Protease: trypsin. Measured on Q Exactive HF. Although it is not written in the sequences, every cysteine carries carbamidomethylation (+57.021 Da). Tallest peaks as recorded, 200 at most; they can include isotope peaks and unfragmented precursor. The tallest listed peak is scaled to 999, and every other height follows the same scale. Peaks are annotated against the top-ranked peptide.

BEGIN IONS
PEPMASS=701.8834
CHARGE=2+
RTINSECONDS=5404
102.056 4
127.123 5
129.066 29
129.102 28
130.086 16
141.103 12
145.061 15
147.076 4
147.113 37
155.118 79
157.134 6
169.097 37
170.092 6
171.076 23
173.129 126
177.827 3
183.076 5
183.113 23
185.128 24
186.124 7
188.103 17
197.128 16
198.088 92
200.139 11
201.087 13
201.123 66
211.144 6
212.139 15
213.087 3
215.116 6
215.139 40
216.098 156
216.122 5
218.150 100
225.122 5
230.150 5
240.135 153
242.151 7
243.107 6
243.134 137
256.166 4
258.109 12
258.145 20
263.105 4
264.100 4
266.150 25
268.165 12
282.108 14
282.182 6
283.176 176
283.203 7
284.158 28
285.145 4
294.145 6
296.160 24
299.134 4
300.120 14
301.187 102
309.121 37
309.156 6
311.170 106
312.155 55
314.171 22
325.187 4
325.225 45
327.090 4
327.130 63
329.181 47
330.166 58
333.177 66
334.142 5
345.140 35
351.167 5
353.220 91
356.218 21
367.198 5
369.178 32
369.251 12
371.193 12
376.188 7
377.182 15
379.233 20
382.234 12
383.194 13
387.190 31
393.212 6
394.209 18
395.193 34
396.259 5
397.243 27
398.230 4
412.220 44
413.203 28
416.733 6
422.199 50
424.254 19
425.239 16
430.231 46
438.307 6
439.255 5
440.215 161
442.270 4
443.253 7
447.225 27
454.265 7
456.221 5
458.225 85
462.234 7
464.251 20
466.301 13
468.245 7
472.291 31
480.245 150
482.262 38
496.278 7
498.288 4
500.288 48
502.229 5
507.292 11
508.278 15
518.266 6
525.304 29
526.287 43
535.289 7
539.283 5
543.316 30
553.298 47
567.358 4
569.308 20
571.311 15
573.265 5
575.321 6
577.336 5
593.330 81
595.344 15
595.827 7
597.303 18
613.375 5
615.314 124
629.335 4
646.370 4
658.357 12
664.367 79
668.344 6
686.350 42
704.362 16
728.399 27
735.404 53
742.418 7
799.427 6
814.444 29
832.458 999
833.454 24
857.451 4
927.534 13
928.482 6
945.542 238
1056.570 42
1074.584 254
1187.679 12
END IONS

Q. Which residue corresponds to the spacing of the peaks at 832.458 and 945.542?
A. A residue mass of 113.084, that of leucine or isoleucine (L/I), matches the observed gap of 113.084.

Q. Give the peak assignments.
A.
147.113 → y1 +K
218.150 → y2 +A
333.177 → y3 +D
480.245 → y4 +F
593.330 → y5 +L
664.367 → y6 +A
735.404 → y7 +A
832.458 → y8 +P
416.733 → y8(2+)
945.542 → y9 +L
1074.584 → y10 +E
1187.679 → y11 +I
129.066 → b2 +AG
216.098 → b3 +S
329.181 → b4 +I
458.225 → b5 +E
571.311 → b6 +L
129.102 → y1-18
130.086 → y1-17
200.139 → y2-18
201.123 → y2-17
462.234 → y4-18
575.321 → y5-18
814.444 → y8-18
927.534 → y9-18
1056.570 → y10-18
629.335 → y12-17(2+)
198.088 → b3-18
311.170 → b4-18
440.215 → b5-18
553.298 → b6-18
188.103 → a3
301.187 → a4
430.231 → a5
543.316 → a6
141.103 → PA-28 internal
145.061 → GS internal
157.134 → AL-28 internal
169.097 → PA internal
185.128 → AL internal
211.144 → LP internal
215.139 → IE-28 internal
225.122 → IE-18 internal
240.135 → PAA internal
243.134 → IE internal
256.166 → AAL internal
258.145 → GSI internal
263.105 → FD internal
282.182 → LPA internal
312.155 → SIE-18 internal
330.166 → SIE internal
334.142 → FDA internal
353.220 → LPAA internal
356.218 → IEL internal
376.188 → LFD internal
387.190 → GSIE internal
443.253 → SIEL internal
447.225 → ALFD internal
500.288 → PAALF internal
615.314 → PAALFD internal
102.056 → immonium E
833.454 → y8 13C

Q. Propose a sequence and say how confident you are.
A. AGSIELPAALFDAK
Est. probability: 99%

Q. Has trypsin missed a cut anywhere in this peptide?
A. Count: 0.

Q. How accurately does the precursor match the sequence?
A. Computed m/z 701.8825, giving +1.3 ppm error.